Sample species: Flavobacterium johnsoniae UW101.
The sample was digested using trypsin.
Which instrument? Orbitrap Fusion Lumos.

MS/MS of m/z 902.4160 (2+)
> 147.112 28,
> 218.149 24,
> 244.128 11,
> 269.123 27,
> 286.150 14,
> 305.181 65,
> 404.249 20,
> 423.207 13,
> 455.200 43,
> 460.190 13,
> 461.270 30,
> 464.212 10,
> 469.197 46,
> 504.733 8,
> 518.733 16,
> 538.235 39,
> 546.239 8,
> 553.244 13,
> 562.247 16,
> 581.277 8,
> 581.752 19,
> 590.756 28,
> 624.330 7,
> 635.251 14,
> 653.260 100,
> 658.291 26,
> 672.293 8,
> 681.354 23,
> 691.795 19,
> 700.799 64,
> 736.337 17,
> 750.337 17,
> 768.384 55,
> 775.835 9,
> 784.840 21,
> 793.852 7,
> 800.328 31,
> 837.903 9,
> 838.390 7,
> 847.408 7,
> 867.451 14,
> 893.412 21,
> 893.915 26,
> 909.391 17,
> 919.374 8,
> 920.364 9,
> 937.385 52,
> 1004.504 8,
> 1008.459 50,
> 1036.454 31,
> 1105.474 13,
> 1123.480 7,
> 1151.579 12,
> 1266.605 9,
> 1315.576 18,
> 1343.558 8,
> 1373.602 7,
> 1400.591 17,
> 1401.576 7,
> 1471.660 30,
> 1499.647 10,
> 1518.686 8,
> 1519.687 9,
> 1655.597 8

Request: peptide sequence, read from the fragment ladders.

The neutral mass calculated from the precursor m/z 902.4160 and charge 2+ is 1802.817 Da.

The y ions, taken from the C-terminus, build up from water plus a proton (19.018):
y1 147.112: +128.094 = K
y2 218.149: +71.037 = A
y3 305.181: +87.032 = S
y4 404.249: +99.068 = V
y5 461.270: +57.021 = G
y6 624.330: +163.060 = Y
y7 681.354: +57.024 = G
y8 768.384: +87.030 = S
y9 867.451: +99.067 = V
y10 1004.504: +137.053 = H
y11 1151.579: +147.075 = F
y12 1266.605: +115.026 = D
y14 1518.686: +252.081 = a gap that fits D + H (order open)
Gap from the last y ion to MH+: 285.14 = a gap that fits E + R, or V + W (order open)

With a proton (1.007) as the starting point, the b ladder from the N-terminus reads:
b2 286.150: +285.143 = a gap that fits E + R, or V + W (order open)
b3 423.207: +137.057 = H
b4 538.235: +115.028 = D
b5 653.260: +115.025 = D
b6 800.328: +147.068 = F
b7 937.385: +137.057 = H
b8 1036.454: +99.069 = V
b9 1123.480: +87.026 = S
b11 1343.558: +220.078 = a gap that fits G + Y (order open)
b12 1400.591: +57.033 = G
b13 1499.647: +99.056 = V
How far from the last b ion to MH+ minus water? 286.17 = residues left unassigned

Sequence with mass gaps: [285.143]HDDFHVSGYGVSAK.

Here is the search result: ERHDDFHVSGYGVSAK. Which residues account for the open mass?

Gap 285.143 -> ER (285.144)
Its calculated mass is 1802.834 Da, and the precursor gives 1802.817.

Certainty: near certain, 99%
Labelled peaks: 653.260 b(5); 305.181 y(3); 700.799 b(12) 2+; 768.384 y(8); 937.385 b(7); 1008.459 a(8); 538.235 b(4); 800.328 b(6); 1036.454 b(8); 1471.660 a(13); 461.270 y(5); 590.756 b(10) 2+; 147.112 y(1); 269.123 b(2)-NH3; 893.915 p-NH3 2+; 218.149 y(2); 681.354 y(7); 893.412 p-H2O 2+; 784.840 b(14)-H2O 2+; 404.249 y(4); 581.752 b(10)-H2O 2+; 691.795 b(12)-H2O 2+; 1315.576 a(11); 1400.591 b(12); 750.337 b(13) 2+; 909.391 a(7); 562.247 b(9) 2+; 518.733 b(8) 2+; 286.150 b(2); 867.451 y(9); 635.251 b(5)-H2O; 553.244 b(9)-H2O 2+; 423.207 b(3); 1105.474 b(9)-H2O; 1151.579 y(11); 244.128 internal VSG; 1499.647 b(13); 1266.605 y(12); 920.364 b(7)-NH3; 1519.687 y(14) M+1; 837.903 y(15) 2+; 919.374 b(7)-H2O; 1343.558 b(11); 1004.504 y(10); 672.293 b(11) 2+; 1518.686 y(14); 793.852 b(14) 2+; 1123.480 b(9); 624.330 y(6)